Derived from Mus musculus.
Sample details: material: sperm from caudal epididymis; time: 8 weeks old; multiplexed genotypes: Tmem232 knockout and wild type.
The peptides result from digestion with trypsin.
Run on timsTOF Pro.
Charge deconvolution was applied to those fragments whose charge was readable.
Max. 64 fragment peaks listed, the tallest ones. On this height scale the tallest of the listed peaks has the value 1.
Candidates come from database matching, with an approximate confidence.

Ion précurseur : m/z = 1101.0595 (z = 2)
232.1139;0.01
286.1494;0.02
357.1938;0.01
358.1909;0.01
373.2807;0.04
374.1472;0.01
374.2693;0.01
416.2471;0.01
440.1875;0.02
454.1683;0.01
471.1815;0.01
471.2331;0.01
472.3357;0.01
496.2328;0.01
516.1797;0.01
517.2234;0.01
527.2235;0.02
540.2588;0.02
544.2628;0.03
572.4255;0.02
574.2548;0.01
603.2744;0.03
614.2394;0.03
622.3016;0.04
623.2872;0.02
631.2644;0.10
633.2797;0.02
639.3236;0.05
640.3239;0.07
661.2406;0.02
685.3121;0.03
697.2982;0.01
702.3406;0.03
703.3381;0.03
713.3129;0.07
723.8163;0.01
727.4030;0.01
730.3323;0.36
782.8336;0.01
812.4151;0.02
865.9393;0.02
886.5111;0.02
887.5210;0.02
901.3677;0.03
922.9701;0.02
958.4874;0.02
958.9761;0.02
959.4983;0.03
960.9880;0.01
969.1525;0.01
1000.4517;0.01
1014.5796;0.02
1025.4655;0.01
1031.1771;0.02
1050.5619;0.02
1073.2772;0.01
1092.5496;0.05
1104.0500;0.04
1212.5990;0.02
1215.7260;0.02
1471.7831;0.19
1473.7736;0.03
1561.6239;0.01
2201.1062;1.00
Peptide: VWANC[Carbamidomethyl]VPC[Carbamidomethyl]SLQEADVVLLK - fairly high
Modified residues: carbamidomethylation on C5 and carbamidomethylation on C8
Bond coverage: 8 of 18
Protein match: Probable cation-transporting ATPase 13A4 (Atp13a4, Q5XF90)
Protein positions: 59-77
Species: Mus musculus
Measured neutral mass: 2200.104 Da
Assignments: 373.2807 [y3] | 886.5111 [y8] | 1014.5796 [y9] | 1471.7831 [y13] | 865.9393 [y15++] | 922.9701 [y16++] | 958.4874 [y17++] | 286.1494 [b2] | 357.1938 [b3] | 471.2331 [b4] | 631.2644 [b5] | 730.3323 [b6] | 727.4030 [y13-H2O++] | 614.2394 [b5-NH3] | 713.3129 [b6-NH3] | 702.3406 [a6] | 1092.5496 [precursor-NH3++] | 2201.1062 [precursor] | 374.1472 [internal NC[Carbamidomethyl]V]